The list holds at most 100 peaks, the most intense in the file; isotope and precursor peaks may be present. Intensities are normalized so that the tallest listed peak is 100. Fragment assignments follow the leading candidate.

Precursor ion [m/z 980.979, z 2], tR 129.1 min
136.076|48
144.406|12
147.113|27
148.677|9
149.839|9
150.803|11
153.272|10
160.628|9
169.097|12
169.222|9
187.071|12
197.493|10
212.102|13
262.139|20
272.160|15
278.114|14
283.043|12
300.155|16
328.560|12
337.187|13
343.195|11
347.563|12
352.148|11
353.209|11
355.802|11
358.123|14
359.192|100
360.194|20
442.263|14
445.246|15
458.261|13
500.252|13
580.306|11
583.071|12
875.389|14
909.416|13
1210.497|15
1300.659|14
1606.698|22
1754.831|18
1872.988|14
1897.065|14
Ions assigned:
147.113 y1
187.071 b2
262.139 y2
272.160 a3
300.155 b3
343.195 internal-ASLA
359.192 y3
360.194 y3 isotope
458.261 y4
Putative peptide: GEIASLADQFQDDLVPDK, probability 90%
PTMs: none | Bonds covered: 6 of 17 | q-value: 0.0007 | Protein match: Aconitate hydratase, mitochondrial (ACO2, A0A671VX76) | Position in protein: 367-384

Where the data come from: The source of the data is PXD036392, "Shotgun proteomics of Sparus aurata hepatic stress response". The material is from Sparus aurata. Digestion was done with trypsin. The measurements were made on Q Exactive.